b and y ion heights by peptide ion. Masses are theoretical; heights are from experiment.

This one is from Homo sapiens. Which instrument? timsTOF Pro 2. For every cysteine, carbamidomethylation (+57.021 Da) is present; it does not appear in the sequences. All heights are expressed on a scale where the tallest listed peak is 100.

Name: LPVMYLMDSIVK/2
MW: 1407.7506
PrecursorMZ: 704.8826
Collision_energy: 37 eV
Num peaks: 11
310.2125 67 b3
359.2653 92 y3
561.3243 21 y5
604.3163 44 b5
692.3647 39 y6
717.4004 56 b6
805.4488 40 y7
963.4678 19 b8
968.5121 85 y8
1099.5526 100 y9
1198.6210 43 y10

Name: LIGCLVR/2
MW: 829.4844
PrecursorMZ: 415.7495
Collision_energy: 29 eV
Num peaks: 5
284.1969 23 b3
444.2275 36 b4
547.3021 33 y4
604.3235 94 y5
717.4076 100 y6

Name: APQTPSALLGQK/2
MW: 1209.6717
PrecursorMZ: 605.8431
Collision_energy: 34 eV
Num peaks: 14
332.1928 36 y3
398.2034 22 b4
445.2769 28 y4
495.2562 32 b5
558.3610 22 y5
582.2882 19 b6
629.3981 22 y6
653.3253 18 b7
716.4301 33 y7
766.4094 30 b8
813.4829 100 y8
879.4935 31 b9
914.5306 51 y9
1042.5891 37 y10

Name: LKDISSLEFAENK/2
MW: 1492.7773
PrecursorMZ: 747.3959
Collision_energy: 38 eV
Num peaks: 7
357.2133 95 b3
737.3464 76 y6
850.4305 49 y7
937.4625 71 y8
1024.4945 100 y9
1137.5786 49 y10
1233.6361 63 b11

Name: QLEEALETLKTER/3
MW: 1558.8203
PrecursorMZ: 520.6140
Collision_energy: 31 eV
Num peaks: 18
371.1925 18 b3
374.2216 26 y6++
405.2092 26 y3
438.7429 10 y7++
495.2849 42 y8++
530.8035 24 y9++
533.3042 100 y4
571.2722 19 b5
595.3248 37 y10++
646.3882 24 y5
659.8461 28 y11++
684.3563 12 b6
693.3616 21 b12++
747.4359 64 y6
876.4785 16 y7
989.5626 18 y8
1060.5997 11 y9
1189.6423 6 y10

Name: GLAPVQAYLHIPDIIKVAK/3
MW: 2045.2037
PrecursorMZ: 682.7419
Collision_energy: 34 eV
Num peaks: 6
442.2842 57 y8++
445.3133 47 y4
558.3973 77 y5
883.5612 46 y8
903.0378 100 y16++
996.6452 43 y9

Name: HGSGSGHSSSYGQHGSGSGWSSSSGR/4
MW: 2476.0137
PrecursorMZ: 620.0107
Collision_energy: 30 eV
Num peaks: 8
397.6624 76 b9++
406.2045 44 y4
493.2365 54 y5
580.2686 38 y6
615.2501 70 b13++
620.2535 100 b7
624.7712 77 y13++
823.3693 35 y8

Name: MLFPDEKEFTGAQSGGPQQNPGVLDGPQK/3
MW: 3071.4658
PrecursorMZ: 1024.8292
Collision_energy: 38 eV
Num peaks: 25
392.2002 53 b3
429.2456 51 y4
455.7533 20 y9++
544.2726 50 y5
604.2800 36 b5
657.3566 100 y6
689.3597 59 y13++
717.8704 95 y14++
746.3812 60 y15++
747.8503 41 b13++
756.4250 60 y7
791.3663 53 b14++
813.4465 30 y8
853.9265 10 y17++
910.4993 43 y9
960.9435 76 b18++
990.4601 47 b8
1024.5422 69 y10
1024.9728 5 b19++
1081.9943 61 b20++
1137.5286 33 b9
1159.0314 67 b22++
1208.5656 27 b23++
1322.6211 45 b25++
1581.7253 28 b14